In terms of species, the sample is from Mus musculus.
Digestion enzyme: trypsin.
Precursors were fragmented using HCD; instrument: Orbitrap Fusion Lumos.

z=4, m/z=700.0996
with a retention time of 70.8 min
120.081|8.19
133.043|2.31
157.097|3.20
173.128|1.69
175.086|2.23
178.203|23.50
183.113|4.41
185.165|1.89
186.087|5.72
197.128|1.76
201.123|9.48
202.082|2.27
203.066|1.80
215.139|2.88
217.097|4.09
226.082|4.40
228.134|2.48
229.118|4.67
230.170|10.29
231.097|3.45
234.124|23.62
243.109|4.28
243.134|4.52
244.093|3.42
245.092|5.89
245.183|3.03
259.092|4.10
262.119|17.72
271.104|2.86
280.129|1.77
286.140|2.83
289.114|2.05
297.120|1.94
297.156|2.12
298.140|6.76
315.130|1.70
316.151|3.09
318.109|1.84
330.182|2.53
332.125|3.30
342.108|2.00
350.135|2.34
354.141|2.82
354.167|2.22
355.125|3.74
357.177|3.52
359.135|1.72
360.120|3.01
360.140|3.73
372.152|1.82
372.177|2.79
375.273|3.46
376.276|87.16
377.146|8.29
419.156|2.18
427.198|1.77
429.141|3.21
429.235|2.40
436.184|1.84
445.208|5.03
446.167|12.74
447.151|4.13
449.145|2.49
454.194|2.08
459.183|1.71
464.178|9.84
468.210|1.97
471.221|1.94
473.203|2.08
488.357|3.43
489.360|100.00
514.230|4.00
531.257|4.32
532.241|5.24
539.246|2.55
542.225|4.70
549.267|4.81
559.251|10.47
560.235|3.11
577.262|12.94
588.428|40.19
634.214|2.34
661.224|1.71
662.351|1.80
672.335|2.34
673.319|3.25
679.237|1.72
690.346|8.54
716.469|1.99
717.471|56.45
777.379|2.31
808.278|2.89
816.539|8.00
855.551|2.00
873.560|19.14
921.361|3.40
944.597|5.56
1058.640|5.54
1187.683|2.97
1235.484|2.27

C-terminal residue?
It is lysine (K).

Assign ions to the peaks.
mz,ion
376.28,y1
489.36,y2
245.18,y2++
588.43,y3
717.47,y4
816.54,y5
873.56,y6
944.60,y7
1058.64,y8
1187.68,y9
262.12,b2
377.15,b3
464.18,b4
577.26,b5
690.35,b6
777.38,b7
855.55,y6-H2O
245.09,b2-NH3
359.14,b3-H2O
360.12,b3-NH3
446.17,b4-H2O
447.15,b4-NH3
559.25,b5-H2O
560.24,b5-NH3
672.34,b6-H2O
673.32,b6-NH3
234.12,a2
436.18,a4
549.27,a5
662.35,a6
157.10,int GV
173.13,int SL-CO
183.11,int SL-H2O
186.09,int NA
201.12,int SL
202.08,int SN
203.07,int DS
215.14,int EL-CO
226.08,int EN-H2O
228.13,int AGV
229.12,int VE
231.10,int TE
243.11,int NAG
243.13,int EL
244.09,int EN
259.09,int EE
271.10,int SSN-H2O
286.14,int GVE
289.11,int SSN
297.12,int ENA-H2O
298.14,int DSL-H2O
315.13,int ENA
316.15,int DSL
332.13,int FDS-H2O
350.14,int FDS
354.17,int EEL-H2O
357.18,int LEN
360.14,int TEE
372.15,int ENAG
372.18,int EEL
429.24,int DSLI
449.15,int SSNC[Carbamidomethyl]
120.08,imm F
133.04,imm C(cam)
230.17,intact tag

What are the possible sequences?
NFDSLISSNC[Carbamidomethyl]TEELENAGVEVLK[TMT6plex] (very strong, 99%)

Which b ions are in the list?
b2, b3, b4, b5, b6 and b7.

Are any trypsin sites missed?
None present.

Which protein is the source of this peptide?
Glutathione reductase, mitochondrial (Gsr, P47791), residues 247 to 269.

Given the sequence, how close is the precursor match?
The computed m/z is 700.0995; the error is therefore +0.1 ppm.